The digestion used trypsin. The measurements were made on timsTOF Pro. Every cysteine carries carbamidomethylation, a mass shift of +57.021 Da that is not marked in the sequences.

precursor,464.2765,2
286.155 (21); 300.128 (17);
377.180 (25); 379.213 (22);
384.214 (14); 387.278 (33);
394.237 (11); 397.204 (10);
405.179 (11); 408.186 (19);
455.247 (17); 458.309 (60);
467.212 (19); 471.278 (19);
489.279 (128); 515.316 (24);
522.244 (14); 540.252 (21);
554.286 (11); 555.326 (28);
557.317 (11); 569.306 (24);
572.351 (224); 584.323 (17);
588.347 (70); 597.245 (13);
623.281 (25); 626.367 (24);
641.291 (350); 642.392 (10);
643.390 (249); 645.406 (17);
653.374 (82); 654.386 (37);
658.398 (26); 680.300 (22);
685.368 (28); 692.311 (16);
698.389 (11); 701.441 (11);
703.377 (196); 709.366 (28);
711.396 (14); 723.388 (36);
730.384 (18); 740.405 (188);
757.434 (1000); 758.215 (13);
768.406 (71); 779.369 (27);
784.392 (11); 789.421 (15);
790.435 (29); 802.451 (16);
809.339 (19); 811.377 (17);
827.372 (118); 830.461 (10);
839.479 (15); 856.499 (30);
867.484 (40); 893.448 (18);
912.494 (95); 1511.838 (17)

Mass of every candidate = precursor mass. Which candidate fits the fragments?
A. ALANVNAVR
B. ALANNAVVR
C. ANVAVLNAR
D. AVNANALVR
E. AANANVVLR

Selected: D, AVNANALVR. Compare the matched b and y ions: 1 for A, 1 for B, 3 for C, 6 for D and 2 for E.

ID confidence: high
Fragment matches:
387.278,y3
458.309,y4
572.351,y5
643.390,y6
757.434,y7
856.499,y8
555.326,y5-NH3
626.367,y6-NH3
740.405,y7-NH3
839.479,y8-NH3
300.128,int(NAN)